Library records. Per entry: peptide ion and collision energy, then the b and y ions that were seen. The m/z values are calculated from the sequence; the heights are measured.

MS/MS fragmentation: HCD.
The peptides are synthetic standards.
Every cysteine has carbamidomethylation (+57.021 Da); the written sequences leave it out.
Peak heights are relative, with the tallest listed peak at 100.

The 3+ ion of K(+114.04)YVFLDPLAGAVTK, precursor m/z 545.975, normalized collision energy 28
<pre>
[378.734, 100.0] y8 2+
[546.325, 100.0] y6
[880.456, 65.0] b6
[756.461, 51.0] y8
[652.345, 40.0] b4
[475.287, 32.0] y5
[659.409, 27.0] y7
[505.277, 22.0] b3
[765.429, 20.0] b5
[489.258, 17.0] b7 2+
[871.488, 9.0] y9
[248.160, 8.0] y2
[406.208, 6.0] b2
[436.248, 6.0] y9 2+
[440.732, 6.0] b6 2+
[977.509, 6.0] b7
[347.229, 3.0] y3
[147.113, 2.0] y1
[383.218, 2.0] b5 2+
[418.266, 2.0] y4
[545.800, 2.0] b8 2+
[326.676, 1.0] b4 2+
[581.319, 1.0] b9 2+
[1090.593, 1.0] b8
</pre>

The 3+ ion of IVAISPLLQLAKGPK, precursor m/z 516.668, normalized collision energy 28
<pre>
[668.422, 100.0] y13 2+
[576.361, 37.0] y11 2+
[532.845, 28.0] y10 2+
[213.160, 21.0] b2
[717.956, 20.0] y14 2+
[632.903, 13.0] y12 2+
[1064.683, 6.0] y10
[284.197, 5.0] b3
[741.462, 4.0] y7
[301.187, 3.0] y3
[854.546, 3.0] y8
[1151.715, 3.0] y11
[500.319, 2.0] y5
[613.403, 2.0] y6
[371.235, 1.0] y7 2+
[484.313, 1.0] b5
</pre>

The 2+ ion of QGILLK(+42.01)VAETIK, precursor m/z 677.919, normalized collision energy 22
<pre>
[830.498, 100.0] y7
[660.393, 88.0] y6
[1056.666, 69.0] y9
[299.171, 62.0] b3
[943.582, 60.0] y8
[561.324, 49.0] y5
[490.287, 38.0] y4
[525.340, 26.0] b5
[528.837, 26.0] y9 2+
[412.255, 23.0] b4
[147.113, 22.0] y1
[361.245, 21.0] y3
[472.295, 15.0] y8 2+
[695.445, 15.0] b6
[865.551, 15.0] b8
[585.379, 12.0] y10 2+
[794.513, 12.0] b7
[186.087, 10.0] b2
[994.593, 8.0] b9
[260.197, 7.0] y2
[1169.750, 7.0] y10
[1208.725, 4.0] b11
[1226.772, 4.0] y11
[1095.641, 3.0] b10
[613.890, 1.0] y11 2+
</pre>

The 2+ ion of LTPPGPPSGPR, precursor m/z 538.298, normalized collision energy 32
<pre>
[431.233, 100.0] y9 2+
[382.706, 16.0] y8 2+
[764.405, 12.0] y8
[861.458, 7.0] y9
[667.352, 5.0] y7
[305.669, 4.0] y6 2+
[215.139, 2.0] b2
[513.278, 2.0] y5
[610.331, 2.0] y6
</pre>

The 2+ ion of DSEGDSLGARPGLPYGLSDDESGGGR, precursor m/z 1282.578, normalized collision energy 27
<pre>
[1031.003, 100.0] y21 2+
[1225.065, 93.0] y25 2+
[562.258, 37.0] y6
[677.285, 35.0] y7
[1117.028, 20.0] y23 2+
[433.215, 10.0] y5
[988.433, 10.0] b10
[1887.872, 9.0] b19
[1576.724, 7.0] y16
[1309.566, 6.0] y13
[1255.591, 5.0] b13
[792.312, 3.0] y8
[930.945, 3.0] y19 2+
[1088.517, 3.0] y22 2+
[175.119, 2.0] y1
[866.916, 2.0] y17 2+
[902.435, 2.0] y18 2+
[987.487, 2.0] y20 2+
[1049.449, 2.0] y11
[1181.549, 2.0] y24 2+
[1515.707, 2.0] b15
[832.332, 1.0] b9
[1772.845, 1.0] b18
</pre>

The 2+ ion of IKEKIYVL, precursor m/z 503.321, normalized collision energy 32
<pre>
[132.102, 100.0] y1
[764.455, 87.6] y6
[446.779, 85.4] y7 2+
[775.471, 73.0] b6
[892.550, 68.6] y7
[371.229, 66.3] b3
[874.540, 56.2] b7
[231.170, 52.8] y2
[499.324, 38.2] b4
[437.773, 36.0] b7 2+
[242.186, 31.5] b2
[612.408, 30.3] b5
[388.239, 24.7] b6 2+
[635.413, 21.4] y5
[507.318, 5.6] y4
[394.234, 4.5] y3
</pre>

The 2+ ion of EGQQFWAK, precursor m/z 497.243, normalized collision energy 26
<pre>
[551.298, 100.0] y4
[218.150, 82.0] y2
[404.229, 81.0] y3
[679.356, 64.0] y5
[147.113, 61.0] y1
[807.415, 10.0] y6
[864.436, 9.0] y7
[187.071, 5.0] b2
</pre>

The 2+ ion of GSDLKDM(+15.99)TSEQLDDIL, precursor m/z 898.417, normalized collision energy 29
<pre>
[604.759, 100.0] b11 2+
[776.328, 97.0] b14 2+
[1080.451, 90.0] b10
[1208.510, 86.0] b11
[1551.648, 77.0] b14
[260.088, 74.0] b3
[864.377, 68.0] b8
[245.186, 66.0] y2
[373.172, 66.0] b4
[661.301, 63.0] b12 2+
[763.329, 61.0] b7
[951.409, 49.0] b9
[616.294, 43.0] b6
[540.729, 30.0] b10 2+
[718.814, 30.0] b13 2+
[1321.594, 27.0] b12
[501.267, 21.0] b5
[1436.621, 18.0] b13
[832.870, 13.0] b15 2+
[145.061, 12.0] b2
[132.102, 9.0] y1
[588.324, 8.0] y5
[1423.662, 7.0] y12
[716.383, 6.0] y6
[360.213, 5.0] y3
[432.692, 4.0] b8 2+
[476.208, 4.0] b9 2+
[845.425, 3.0] y7
</pre>

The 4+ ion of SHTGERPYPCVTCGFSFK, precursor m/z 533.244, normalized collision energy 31
<pre>
[593.259, 100.0] b10 2+
[745.334, 95.0] y6
[225.098, 71.0] b2
[846.381, 65.0] y7
[464.717, 59.0] b8 2+
[585.303, 57.0] y5
[381.213, 33.0] y3
[513.244, 26.0] b9 2+
[462.547, 24.0] b12 3+
[147.113, 20.0] y1
[294.181, 16.0] y2
[642.793, 14.0] b11 2+
[928.427, 14.0] b8
[373.171, 13.0] y6 2+
[528.282, 13.0] y4
[326.146, 9.0] b3
[423.694, 8.0] y7 2+
[693.317, 3.0] b12 2+
[945.450, 3.0] y8
</pre>